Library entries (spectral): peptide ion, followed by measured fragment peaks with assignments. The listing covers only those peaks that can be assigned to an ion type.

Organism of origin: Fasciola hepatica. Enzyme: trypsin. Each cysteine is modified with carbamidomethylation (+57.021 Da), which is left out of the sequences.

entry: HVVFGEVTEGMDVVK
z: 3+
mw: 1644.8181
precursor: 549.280
mz_values: [110.072, 147.113, 231.097, 237.134, 246.182, 318.194, 336.206, 345.252, 460.275, 483.271, 540.287, 543.276, 591.310, 641.335, 648.337, 669.336, 759.372, 760.356, 768.404, 777.378, 851.443, 860.420, 869.453, 878.424, 959.497, 977.495, 980.490, 1055.513, 1283.562, 1645.825]
intensity_values: [22, 43, 88, 90, 41, 70, 77, 54, 77, 91, 107, 80, 87, 60, 999, 38, 37, 26, 670, 623, 174, 21, 93, 858, 25, 47, 69, 33, 22, 46]
annotation: ["H immonium", "y1+", "internal-TE", "b2+", "y2+", "b3-H2O+", "b3+", "y3+", "y4+", "b4+", "b5+", "precursor-H2O+++", "y5+", "a6+", "y6+", "b6+", "y7-H2O+", "y7-NH3+", "b7+", "y7+", "b8-H2O+", "y8-H2O+", "b8+", "y8+", "y9-H2O+", "y9+", "b9-H2O+", "b10+", "b12-H2O+", "precursor+"]
Reliability: confident